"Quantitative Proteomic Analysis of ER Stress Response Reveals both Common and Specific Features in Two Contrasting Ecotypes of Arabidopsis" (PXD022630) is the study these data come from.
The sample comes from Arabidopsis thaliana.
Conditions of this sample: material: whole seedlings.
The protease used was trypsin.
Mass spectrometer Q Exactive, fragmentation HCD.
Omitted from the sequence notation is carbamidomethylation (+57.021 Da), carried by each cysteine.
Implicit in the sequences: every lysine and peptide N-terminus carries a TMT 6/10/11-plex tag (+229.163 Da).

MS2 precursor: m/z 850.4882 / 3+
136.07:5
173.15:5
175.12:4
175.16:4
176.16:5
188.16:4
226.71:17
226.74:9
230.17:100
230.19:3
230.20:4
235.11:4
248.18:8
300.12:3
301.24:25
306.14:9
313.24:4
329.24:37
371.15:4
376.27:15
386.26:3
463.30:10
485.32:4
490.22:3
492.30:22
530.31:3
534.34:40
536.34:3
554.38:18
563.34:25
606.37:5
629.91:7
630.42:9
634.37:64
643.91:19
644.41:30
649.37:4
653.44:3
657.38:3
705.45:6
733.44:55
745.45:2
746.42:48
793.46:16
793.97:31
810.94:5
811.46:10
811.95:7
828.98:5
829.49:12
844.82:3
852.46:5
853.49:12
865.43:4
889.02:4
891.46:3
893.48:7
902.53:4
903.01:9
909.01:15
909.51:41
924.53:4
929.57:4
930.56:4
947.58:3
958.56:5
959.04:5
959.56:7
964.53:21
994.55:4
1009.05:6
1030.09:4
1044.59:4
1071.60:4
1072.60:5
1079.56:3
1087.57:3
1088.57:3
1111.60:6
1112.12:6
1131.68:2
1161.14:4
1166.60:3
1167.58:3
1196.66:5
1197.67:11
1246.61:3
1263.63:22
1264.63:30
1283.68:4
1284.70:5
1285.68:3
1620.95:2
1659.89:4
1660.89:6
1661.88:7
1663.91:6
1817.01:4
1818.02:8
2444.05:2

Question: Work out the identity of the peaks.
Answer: 136.07 = immonium Y; 230.17 = tag ion; 235.11 = int. YA; 300.12 = int. PSD; 301.24 = a1; 306.14 = int. YAA; 329.24 = b1; 371.15 = int. PSDA; 376.27 = y1; 463.30 = y2; 492.30 = b2; 534.34 = y3; 554.38 = int. PVK; 563.34 = b3; 606.37 = a4; 634.37 = b4; 643.91 = b8(2+); 649.37 = y4; 653.44 = int. VPVK; 657.38 = int. KPSD; 705.45 = a5; 733.44 = b5; 746.42 = y5; 793.46 = b11(2+); 810.94 = y11(2+); 828.98 = b12(2+); 844.82 = p-NH3(3+); 853.49 = int. PVKPSD; 893.48 = y6; 902.53 = b13(2+); 909.01 = y13(2+); 929.57 = b7; 958.56 = y14(2+); 964.53 = y7; 1079.56 = y8; 1166.60 = y9; 1167.58 = y9 13C; 1246.61 = y10-NH3; 1263.63 = y10; 1264.63 = y10 13C; 1817.01 = y13; 1818.02 = y13 13C

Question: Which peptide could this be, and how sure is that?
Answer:
#1 VYAAVPVKPSDAFPN(+0.98)ASK (99%)

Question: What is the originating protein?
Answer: Elongation factor 1-beta 2 (At5g19510, Q9SCX3), residues 39 to 56; it is shared, with other genes numbering 1.

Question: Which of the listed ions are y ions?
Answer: y1, y2, y3, y4, y5, y6, y7, y8, y9, y10, y11, y13 and y14.

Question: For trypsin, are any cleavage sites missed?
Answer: None present.